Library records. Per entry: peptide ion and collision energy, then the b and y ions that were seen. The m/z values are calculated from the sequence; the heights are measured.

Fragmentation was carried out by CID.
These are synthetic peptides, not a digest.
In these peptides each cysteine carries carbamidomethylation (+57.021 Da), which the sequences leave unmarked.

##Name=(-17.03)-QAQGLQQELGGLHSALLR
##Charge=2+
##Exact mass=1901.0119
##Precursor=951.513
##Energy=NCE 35
#MZ, RA, Ion
796.45, 100, y15^2+
923.54, 95, y9
866.52, 70, y8
1036.63, 51, y10
696.42, 49, y6
1165.67, 37, y11
368.16, 36, b4
1293.73, 34, y12
559.36, 26, y5
481.24, 20, b5
1343.67, 20, b13
311.14, 16, b3
1727.91, 16, b17
1421.79, 13, y13
737.36, 12, b7
809.50, 12, y7
609.30, 11, b6
896.00, 9, y17^2+
472.32, 8, y4
860.48, 8, y16^2+
1614.82, 8, b16
1430.70, 7, b14
288.20, 6, y2
767.94, 6, y14^2+
401.29, 5, y3
711.40, 5, y13^2+
1093.53, 5, b11
1501.74, 5, b15
807.92, 4, b16^2+
979.48, 4, b9
647.37, 3, y12^2+
462.27, 2, y9^2+
583.34, 2, y11^2+
751.37, 2, b15^2+
1206.61, 2, b12
1591.89, 2, y15
1534.87, 1, y14

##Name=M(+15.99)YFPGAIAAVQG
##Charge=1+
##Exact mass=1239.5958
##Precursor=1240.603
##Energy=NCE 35
#MZ, RA, Ion
1037.51, 100, b10
1165.57, 42, b11
783.44, 31, y9
938.44, 27, b9
796.37, 15, b7
867.41, 12, b8
930.50, 12, y10
683.29, 4, b6
1093.57, 3, y11
458.17, 2, b3

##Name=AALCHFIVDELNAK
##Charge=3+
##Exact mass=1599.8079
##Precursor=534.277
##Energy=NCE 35
#MZ, RA, Ion
729.87, 100, y12^2+
689.35, 45, y6
788.41, 34, y7
813.41, 20, b7
673.33, 17, y11^2+
394.71, 15, y7^2+
407.21, 15, b7^2+
456.74, 14, b8^2+
574.32, 10, y5
445.28, 9, y4
700.32, 9, b6
345.18, 6, y6^2+
514.26, 6, b9^2+
578.78, 5, b10^2+
593.32, 5, y10^2+
765.39, 5, y13^2+
912.48, 4, b8
332.19, 3, y3
635.32, 3, b11^2+
256.17, 2, b3
350.67, 2, b6^2+
727.86, 2, b13^2+
524.79, 1, y9^2+
553.26, 1, b5
692.34, 1, b12^2+
901.50, 1, y8

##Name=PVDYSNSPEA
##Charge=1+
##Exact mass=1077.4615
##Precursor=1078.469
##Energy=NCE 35
#MZ, RA, Ion
763.33, 100, b7
767.32, 25, y7
989.42, 15, b9
604.26, 9, y6
676.29, 7, b6
475.22, 6, b4
562.25, 6, b5
316.15, 2, y3
403.18, 2, y4
860.38, 2, b8
517.23, 1, y5